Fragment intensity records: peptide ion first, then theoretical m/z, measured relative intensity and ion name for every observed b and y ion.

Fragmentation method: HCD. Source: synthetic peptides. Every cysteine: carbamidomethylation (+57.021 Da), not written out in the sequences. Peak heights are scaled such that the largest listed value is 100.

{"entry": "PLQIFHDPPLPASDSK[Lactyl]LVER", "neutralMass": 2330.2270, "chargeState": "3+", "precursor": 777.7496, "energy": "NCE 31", "mz": [175.119, 211.144, 304.162, 339.203, 402.235, 403.230, 452.287, 474.751, 516.314, 523.277, 587.309, 628.345, 663.864, 716.430, 736.414, 740.904, 803.462, 808.409, 851.441, 866.947, 918.489, 940.481, 948.494, 1005.521, 1014.544, 1045.547, 1158.631, 1173.611, 1286.695, 1480.801], "intensity": [100, 24, 19, 14, 7, 18, 13, 27, 17, 12, 40, 2, 4, 6, 2, 38, 23, 9, 50, 4, 16, 5, 19, 37, 23, 7, 24, 61, 4, 3], "label": ["y1", "b2", "y2", "b3", "y6 2+", "y3", "b4", "b8 2+", "y4", "b9 2+", "y10 2+", "b11 2+", "b12 2+", "y5", "b6", "y13 2+", "y6", "b15 2+", "b7", "y15 2+", "y7", "y16 2+", "b8", "y8", "b18 2+", "b9", "b10", "y10", "y11", "y13"]}

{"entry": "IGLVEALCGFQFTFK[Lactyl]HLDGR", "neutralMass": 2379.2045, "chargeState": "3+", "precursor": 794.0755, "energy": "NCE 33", "mz": [171.113, 175.119, 232.140, 284.197, 347.167, 383.265, 399.217, 460.251, 583.345, 596.809, 597.310, 660.838, 762.883, 797.426, 944.495, 1045.542, 1075.043, 1192.611, 1320.670, 1524.759], "intensity": [58, 45, 98, 79, 42, 17, 16, 36, 9, 10, 95, 12, 25, 50, 64, 92, 43, 100, 48, 44], "label": ["b2", "y1", "y2", "b3", "y3", "b4", "y6 2+", "y4", "b6", "y9 2+", "y5", "y10 2+", "y12 2+", "y6", "y7", "y8", "b18 2+", "y9", "y10", "y12"]}

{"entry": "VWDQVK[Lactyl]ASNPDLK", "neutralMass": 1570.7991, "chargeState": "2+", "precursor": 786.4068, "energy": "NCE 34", "mz": [147.113, 260.197, 286.155, 401.182, 472.277, 529.241, 586.320, 673.352, 744.389, 944.505, 986.494, 1043.573, 1171.632, 1286.659], "intensity": [47, 55, 61, 33, 100, 18, 21, 57, 79, 96, 13, 50, 11, 74], "label": ["y1", "y2", "b2", "b3", "y4", "b4", "y5", "y6", "y7", "y8", "b8", "y9", "y10", "y11"]}

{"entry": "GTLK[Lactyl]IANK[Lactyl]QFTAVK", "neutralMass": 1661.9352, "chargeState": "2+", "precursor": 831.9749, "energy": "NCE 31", "mz": [147.113, 159.076, 246.181, 272.160, 317.218, 418.266, 447.258, 472.277, 504.280, 565.334, 596.340, 656.398, 693.393, 696.398, 709.388, 752.940, 758.922, 770.441, 893.509, 970.557, 1007.552, 1078.589, 1191.673, 1245.684, 1391.789, 1417.769], "intensity": [44, 8, 17, 28, 22, 23, 2, 45, 18, 25, 4, 3, 29, 6, 2, 1, 1, 2, 20, 8, 49, 100, 79, 2, 16, 2], "label": ["y1", "b2", "y2", "b3", "y3", "y4", "y7 2+", "b4", "y8 2+", "y5", "y10 2+", "b6", "y6", "y11 2+", "b12 2+", "y12 2+", "b13 2+", "b7", "y7", "b8", "y8", "y9", "y10", "b10", "y11", "b12"]}

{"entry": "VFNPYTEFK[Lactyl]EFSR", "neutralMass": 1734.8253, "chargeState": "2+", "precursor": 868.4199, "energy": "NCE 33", "mz": [175.119, 247.144, 262.151, 361.187, 409.219, 443.227, 458.240, 538.262, 558.272, 639.804, 688.330, 738.378, 745.352, 885.446, 1014.489, 1115.537, 1278.600, 1375.653, 1489.696, 1636.764], "intensity": [7, 28, 6, 10, 11, 2, 1, 12, 1, 1, 13, 17, 2, 32, 27, 63, 26, 100, 18, 1], "label": ["y1", "b2", "y2", "b3", "y3", "y6 2+", "b4", "y4", "y8 2+", "y9 2+", "y10 2+", "y5", "y11 2+", "y6", "y7", "y8", "y9", "y10", "y11", "y12"]}

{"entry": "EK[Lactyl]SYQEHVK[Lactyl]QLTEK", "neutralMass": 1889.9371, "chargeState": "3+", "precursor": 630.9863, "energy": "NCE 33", "mz": [147.113, 276.155, 330.166, 377.203, 417.198, 490.287, 527.798, 592.320, 618.346, 656.349, 701.336, 737.880, 781.396, 818.462, 881.455, 917.530, 1054.589, 1073.490, 1183.632, 1311.690], "intensity": [40, 15, 9, 22, 2, 12, 14, 10, 9, 12, 2, 40, 100, 31, 4, 23, 22, 7, 16, 3], "label": ["y1", "y2", "b2", "y3", "b3", "y4", "y8 2+", "y9 2+", "y5", "y10 2+", "b10 2+", "y11 2+", "y12 2+", "y6", "y13 2+", "y7", "y8", "b8", "y9", "y10"]}

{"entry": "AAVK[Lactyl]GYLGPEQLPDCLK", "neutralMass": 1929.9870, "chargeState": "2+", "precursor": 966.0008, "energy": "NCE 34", "mz": [143.081, 147.113, 242.150, 260.197, 442.266, 499.287, 662.351, 775.435, 832.456, 1002.492, 1058.552, 1156.567, 1489.736], "intensity": [16, 28, 28, 8, 25, 30, 28, 10, 4, 5, 6, 100, 28], "label": ["b2", "y1", "b3", "y2", "b4", "b5", "b6", "b7", "b8", "y8", "b10", "y10", "y13"]}

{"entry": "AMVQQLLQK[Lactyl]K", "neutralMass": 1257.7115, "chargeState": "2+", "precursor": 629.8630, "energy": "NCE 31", "mz": [147.113, 203.085, 302.153, 347.229, 475.287, 479.290, 558.270, 588.372, 671.354, 701.456, 829.514, 912.497, 957.573, 1056.641], "intensity": [100, 93, 20, 54, 46, 25, 27, 58, 6, 20, 87, 3, 79, 88], "label": ["y1", "b2", "b3", "y2", "y3", "y7 2+", "b5", "y4", "b6", "y5", "y6", "b8", "y7", "y8"]}

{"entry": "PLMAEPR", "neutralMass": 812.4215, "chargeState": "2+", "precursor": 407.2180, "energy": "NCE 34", "mz": [175.119, 211.144, 272.172, 342.185, 401.214, 413.222, 472.251, 603.292, 716.376], "intensity": [25, 28, 92, 3, 3, 1, 27, 100, 66], "label": ["y1", "b2", "y2", "b3", "y3", "b4", "y4", "y5", "y6"]}

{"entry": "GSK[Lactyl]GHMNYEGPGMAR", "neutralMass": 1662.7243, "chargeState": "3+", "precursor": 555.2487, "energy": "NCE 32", "mz": [145.061, 173.092, 175.119, 246.156, 266.139, 294.650, 345.177, 377.197, 402.198, 434.218, 531.271, 539.257, 567.238, 588.292, 660.285, 670.298, 717.335, 760.343, 784.341, 880.398, 947.404, 1125.482, 1133.468], "intensity": [14, 13, 67, 22, 48, 8, 3, 24, 1, 45, 48, 19, 5, 100, 8, 12, 15, 6, 7, 6, 20, 1, 2], "label": ["b2", "b3 2+", "y1", "y2", "y5 2+", "y6 2+", "b3", "y3", "b4", "y4", "y5", "b5", "b10 2+", "y6", "y12 2+", "b6", "y7", "y13 2+", "b7", "y8", "b8", "y10", "b10"]}

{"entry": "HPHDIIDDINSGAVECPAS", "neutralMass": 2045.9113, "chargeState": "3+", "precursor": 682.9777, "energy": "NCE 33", "mz": [106.050, 177.087, 235.119, 244.106, 274.140, 300.648, 357.190, 372.178, 414.704, 434.170, 472.217, 487.205, 528.759, 585.781, 600.289, 629.297, 657.807, 693.326, 713.373, 742.860, 807.381, 828.400, 887.397, 943.427, 1056.511, 1170.554, 1257.586, 1314.607, 1385.644, 1613.755], "intensity": [5, 5, 58, 3, 100, 6, 4, 2, 12, 29, 74, 9, 16, 29, 24, 16, 39, 96, 14, 21, 15, 12, 5, 72, 51, 12, 5, 7, 19, 3], "label": ["y1", "y2", "b2", "b4 2+", "y3", "b5 2+", "b6 2+", "b3", "b7 2+", "y4", "b8 2+", "b4", "b9 2+", "b10 2+", "b5", "b11 2+", "b12 2+", "b13 2+", "b6", "b14 2+", "b15 2+", "b7", "b16 2+", "b8", "b9", "b10", "b11", "b12", "b13", "b15"]}

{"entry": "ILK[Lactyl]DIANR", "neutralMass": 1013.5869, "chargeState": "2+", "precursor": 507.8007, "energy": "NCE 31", "mz": [175.119, 227.175, 289.162, 360.199, 394.717, 427.292, 451.259, 473.283, 542.318, 588.310, 788.426, 901.510], "intensity": [15, 17, 14, 15, 16, 8, 25, 27, 3, 71, 100, 25], "label": ["y1", "b2", "y2", "y3", "y6 2+", "b3", "y7 2+", "y4", "b4", "y5", "y6", "y7"]}

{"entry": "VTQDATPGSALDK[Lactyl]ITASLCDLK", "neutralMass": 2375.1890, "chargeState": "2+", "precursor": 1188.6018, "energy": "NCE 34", "mz": [147.113, 201.123, 260.197, 329.182, 375.224, 444.209, 515.246, 735.378, 1663.857], "intensity": [44, 54, 52, 25, 14, 30, 21, 100, 23], "label": ["y1", "b2", "y2", "b3", "y3", "b4", "b5", "b14 2+", "y15"]}